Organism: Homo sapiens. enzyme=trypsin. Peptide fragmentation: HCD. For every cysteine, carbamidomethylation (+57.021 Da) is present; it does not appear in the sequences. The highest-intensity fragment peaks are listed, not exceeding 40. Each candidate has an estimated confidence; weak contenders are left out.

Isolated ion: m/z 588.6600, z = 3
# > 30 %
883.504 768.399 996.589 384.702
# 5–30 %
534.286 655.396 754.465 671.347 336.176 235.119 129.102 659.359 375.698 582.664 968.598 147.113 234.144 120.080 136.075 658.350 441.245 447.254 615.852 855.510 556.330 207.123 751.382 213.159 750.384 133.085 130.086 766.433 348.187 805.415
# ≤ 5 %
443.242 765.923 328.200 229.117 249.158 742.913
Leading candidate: [Acetyl]-NTGKIVVELPHSVNSK
Estimated confidence: 0.99
Elemental formula: C77H130N22O25
Calculated monoisotopic mass: 1762.9577 Da
Intensity explained: 51%
Cleavages seen: 8 of 15
Source protein: Prostaglandin reductase 3 (PTGR3, Q8N4Q0)
Protein positions: 361-376
Observed mass: 1762.958 Da
Order not shown by the fragments: N1-E8
Interpreted peaks: 129.102 = y(1)-H2O | 130.086 = y(1)-NH3 | 147.113 = y(1) | 207.123 = internal PH-CO | 213.159 = internal IV | 229.117 = internal VE | 234.144 = y(2) | 235.119 = internal PH | 336.176 = y(6)++ | 348.187 = y(3) | 375.698 = y(7)-H2O++ | 384.702 = y(7)++ | 441.245 = y(8)++ | 447.254 = y(4) | 534.286 = y(5) | 615.852 = b(11)++ | 659.359 = b(12)++ | 671.347 = y(6) | 750.384 = y(7)-H2O | 765.923 = b(14)++ | 768.399 = y(7)